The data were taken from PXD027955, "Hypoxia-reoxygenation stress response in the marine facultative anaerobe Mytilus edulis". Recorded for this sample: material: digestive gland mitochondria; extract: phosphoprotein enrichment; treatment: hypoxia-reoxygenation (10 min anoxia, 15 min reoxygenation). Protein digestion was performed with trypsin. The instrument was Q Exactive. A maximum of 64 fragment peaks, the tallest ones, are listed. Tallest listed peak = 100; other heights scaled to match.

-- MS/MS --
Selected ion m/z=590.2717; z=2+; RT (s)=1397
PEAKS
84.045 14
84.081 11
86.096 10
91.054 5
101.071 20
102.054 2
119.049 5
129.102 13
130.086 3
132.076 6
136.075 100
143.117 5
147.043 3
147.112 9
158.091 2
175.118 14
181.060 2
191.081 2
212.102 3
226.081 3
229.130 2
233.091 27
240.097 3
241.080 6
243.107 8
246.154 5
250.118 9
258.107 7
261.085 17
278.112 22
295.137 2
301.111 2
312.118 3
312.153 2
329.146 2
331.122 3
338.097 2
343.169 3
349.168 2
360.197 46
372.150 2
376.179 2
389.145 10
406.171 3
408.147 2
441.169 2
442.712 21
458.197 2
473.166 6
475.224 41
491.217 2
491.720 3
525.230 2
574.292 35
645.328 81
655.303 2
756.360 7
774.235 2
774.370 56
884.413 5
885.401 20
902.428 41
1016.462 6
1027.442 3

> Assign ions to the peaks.
y1	175.118
y2	246.154
y3	360.197
y4	475.224
y5	574.292
y6	645.328
y7	774.370
y8	902.428
y9	1016.462
b2	278.112
b3	406.171
y1-NH3	158.091
y2-NH3	229.130
y3-NH3	343.169
y4-NH3	458.197
y7-H2O	756.360
y8-H2O	884.413
y8-NH3	885.401
y8-H2O^2+	442.712
b2-NH3	261.085
b3-NH3	389.145
a2	250.118
int(QE-H2O)	240.097
int(NQ)	243.107
int(QE)	258.107
int(DNA)	301.111
int(QEA)	329.146
int(NQE)	372.150
imm(E-H2O)	84.045
imm(Q)	101.071
imm(E)	102.054
imm(Y)	136.075

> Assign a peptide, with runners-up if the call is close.
YNQEAVDNAR (confidence 99%)